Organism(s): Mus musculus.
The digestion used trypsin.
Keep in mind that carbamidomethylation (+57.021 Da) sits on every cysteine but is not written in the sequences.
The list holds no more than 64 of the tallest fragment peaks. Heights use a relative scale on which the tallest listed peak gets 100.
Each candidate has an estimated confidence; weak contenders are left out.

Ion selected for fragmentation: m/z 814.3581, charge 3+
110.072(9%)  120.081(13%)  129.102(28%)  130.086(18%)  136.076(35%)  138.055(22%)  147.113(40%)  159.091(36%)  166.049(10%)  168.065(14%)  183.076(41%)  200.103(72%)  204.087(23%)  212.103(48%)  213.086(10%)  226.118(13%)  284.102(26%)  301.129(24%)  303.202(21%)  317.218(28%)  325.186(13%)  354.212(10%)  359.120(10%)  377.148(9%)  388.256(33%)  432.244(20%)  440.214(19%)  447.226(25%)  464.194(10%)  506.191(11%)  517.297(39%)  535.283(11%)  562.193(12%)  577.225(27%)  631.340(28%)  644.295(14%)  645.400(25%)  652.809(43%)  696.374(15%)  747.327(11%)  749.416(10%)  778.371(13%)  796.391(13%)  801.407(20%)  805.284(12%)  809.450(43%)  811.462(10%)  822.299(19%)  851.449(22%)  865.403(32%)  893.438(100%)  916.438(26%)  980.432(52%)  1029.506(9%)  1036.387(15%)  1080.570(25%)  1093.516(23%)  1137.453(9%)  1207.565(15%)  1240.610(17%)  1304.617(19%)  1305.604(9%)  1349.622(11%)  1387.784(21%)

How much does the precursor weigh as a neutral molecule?
From (m/z − 1.00728) × 3 we get 2440.052 Da.

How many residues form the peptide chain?
21 residues.

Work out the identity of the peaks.
129.10 (y1-H2O), 130.09 (y1-NH3), 136.08 (imm(Y)), 147.11 (y1), 159.09 (imm(W)), 284.10 (b2-NH3), 301.13 (b2), 303.20 (y3), 325.19 (int PNL), 359.12 (int DQD), 432.24 (y4), 440.21 (int PNLD), 464.19 (b3), 562.19 (b4-NH3), 631.34 (y6), 644.30 (y12-NH3++), 652.81 (y12++), 778.37 (y7), 801.41 (y8-CH4SO), 805.28 (b6-NH3), 822.30 (b6), 865.40 (y8), 916.44 (y9-CH4SO), 980.43 (y9), 1036.39 (b8), 1093.52 (y10), 1137.45 (b9), 1207.57 (y11), 1240.61 (y12-CH4SO), 1304.62 (y12)

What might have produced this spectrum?
  WNYDQDVDTPNLDSM[Oxidation]AQEGVK [0.99]

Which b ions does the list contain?
b2, b3, b6, b8 and b9.